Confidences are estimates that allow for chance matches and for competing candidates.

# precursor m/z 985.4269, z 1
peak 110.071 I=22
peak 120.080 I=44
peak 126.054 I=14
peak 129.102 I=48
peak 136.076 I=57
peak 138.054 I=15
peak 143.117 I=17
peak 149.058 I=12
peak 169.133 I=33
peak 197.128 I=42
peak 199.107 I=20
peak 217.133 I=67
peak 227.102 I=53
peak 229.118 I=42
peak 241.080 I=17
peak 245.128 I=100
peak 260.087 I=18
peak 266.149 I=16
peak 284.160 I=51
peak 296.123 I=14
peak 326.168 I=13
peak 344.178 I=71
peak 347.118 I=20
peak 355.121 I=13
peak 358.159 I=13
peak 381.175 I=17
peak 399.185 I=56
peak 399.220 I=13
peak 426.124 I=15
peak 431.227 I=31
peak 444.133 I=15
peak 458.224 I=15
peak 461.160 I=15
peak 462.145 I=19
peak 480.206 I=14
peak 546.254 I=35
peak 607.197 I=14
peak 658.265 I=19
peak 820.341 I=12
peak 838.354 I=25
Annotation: 296.123 -> y(2) +NY; 838.354 -> y(8); 245.128 -> b(2) +FP; 431.227 -> b(4) +VS; 546.254 -> b(5) +D; 820.341 -> y(8)-H2O; 217.133 -> a(2); 260.087 -> internal SDG; 266.149 -> internal PVS-H2O; 284.160 -> internal PVS; 347.118 -> internal SDGS; 399.185 -> internal PVSD; 120.080 -> imm. F; 136.076 -> imm. Y
What it could be: {"FPVSDGSNY": 0.95}
Elemental formula: C44H60N10O16
Calculated mass: 984.4189 Da
Precursor error: +0.8 ppm
Explained intensity: 48%
Bond coverage: 5 of 8
Protein: GPI-anchor transamidase component PIGT (PIGT, Q969N2)
Measured neutral mass: 984.420 Da
Stretches of unproven order: V3-S4, G6-S7, N8-Y9

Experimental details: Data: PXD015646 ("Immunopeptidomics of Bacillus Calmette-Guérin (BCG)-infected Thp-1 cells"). Sample conditions: organism: Homo sapiens infected with Mycobacterium bovis BCG; strain: THP-1; material: macrophage-like cells (PMA-differentiated); treatment: infection with BCG-GFP; extract: HLA class I-bound peptides (W6/32 immunoprecipitation); fraction: pooled even HPLC fractions. The peptides were not produced by a protease digestion step. Instrument for these spectra: Orbitrap Fusion Lumos.